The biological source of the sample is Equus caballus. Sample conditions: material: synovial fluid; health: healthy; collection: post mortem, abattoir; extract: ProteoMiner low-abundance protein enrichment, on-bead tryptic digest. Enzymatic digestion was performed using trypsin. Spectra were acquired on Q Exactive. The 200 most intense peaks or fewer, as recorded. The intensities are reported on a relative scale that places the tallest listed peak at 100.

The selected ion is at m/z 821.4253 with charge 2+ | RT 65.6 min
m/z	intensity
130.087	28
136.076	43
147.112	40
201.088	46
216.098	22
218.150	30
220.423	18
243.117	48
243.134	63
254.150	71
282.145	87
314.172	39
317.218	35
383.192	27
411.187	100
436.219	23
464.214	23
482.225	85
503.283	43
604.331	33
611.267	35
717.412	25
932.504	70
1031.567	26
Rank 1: [Gln->pyro-Glu]-QGLEAEVSQLTGEVAK (secure)
Elemental formula: C70H116N18O27
Error: +6.3 ppm
Matched intensity: 88%
Bond coverage: 11 of 15
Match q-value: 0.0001
Protein's organism: Equus caballus
Neutral mass: 1640.836 Da
Stretches of unproven order: Q1-L3, S8-Q9, G12-E13
Fragment annotation: 147.112 is y1, 218.150 is y2, 317.218 is y3, 503.283 is y5, 604.331 is y6, 717.412 is y7, 932.504 is y9, 1031.567 is y10, 282.145 is b3, 411.187 is b4, 482.225 is b5, 611.267 is b6, 130.087 is y1-NH3, 464.214 is b5-H2O, 254.150 is a3, 383.192 is a4, 201.088 is int EA, 216.098 is int SQ, 243.134 is int LE, 314.172 is int LEA